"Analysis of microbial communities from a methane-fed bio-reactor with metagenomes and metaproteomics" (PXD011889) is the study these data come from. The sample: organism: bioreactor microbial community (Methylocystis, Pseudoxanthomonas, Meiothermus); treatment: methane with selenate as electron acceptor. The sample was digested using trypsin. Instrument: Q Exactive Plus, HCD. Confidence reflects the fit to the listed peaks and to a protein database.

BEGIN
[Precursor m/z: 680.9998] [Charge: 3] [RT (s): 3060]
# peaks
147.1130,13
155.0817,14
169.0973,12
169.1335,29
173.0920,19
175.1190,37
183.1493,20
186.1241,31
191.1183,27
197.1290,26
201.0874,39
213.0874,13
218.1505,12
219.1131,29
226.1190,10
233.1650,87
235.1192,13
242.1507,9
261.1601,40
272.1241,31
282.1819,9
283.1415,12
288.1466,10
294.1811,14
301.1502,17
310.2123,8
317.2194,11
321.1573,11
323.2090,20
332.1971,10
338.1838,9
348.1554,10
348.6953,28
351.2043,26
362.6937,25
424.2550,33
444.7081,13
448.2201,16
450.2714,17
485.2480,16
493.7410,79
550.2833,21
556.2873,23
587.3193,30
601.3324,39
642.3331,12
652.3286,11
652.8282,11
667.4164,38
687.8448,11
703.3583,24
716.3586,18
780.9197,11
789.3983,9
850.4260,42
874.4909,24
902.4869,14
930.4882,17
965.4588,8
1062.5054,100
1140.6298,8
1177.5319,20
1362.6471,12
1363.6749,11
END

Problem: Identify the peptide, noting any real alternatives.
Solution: IFAEAFGKDPDFFAFYR, 99%

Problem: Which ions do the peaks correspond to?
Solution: 175.1190 y1; 338.1838 y2; 485.2480 y3; 556.2873 y4; 703.3583 y5; 850.4260 y6; 965.4588 y7; 1062.5054 y8; 1177.5319 y9; 1362.6471 y11; 261.1601 b2; 332.1971 b3; 321.1573 y2-NH3; 233.1650 a2; 272.1241 int AEA; 301.1502 int GKD; 348.1554 int FAE; 448.2201 int FGKD

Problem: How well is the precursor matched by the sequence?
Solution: The calculated m/z equals 681.0000; accordingly, the error equals -0.3 ppm.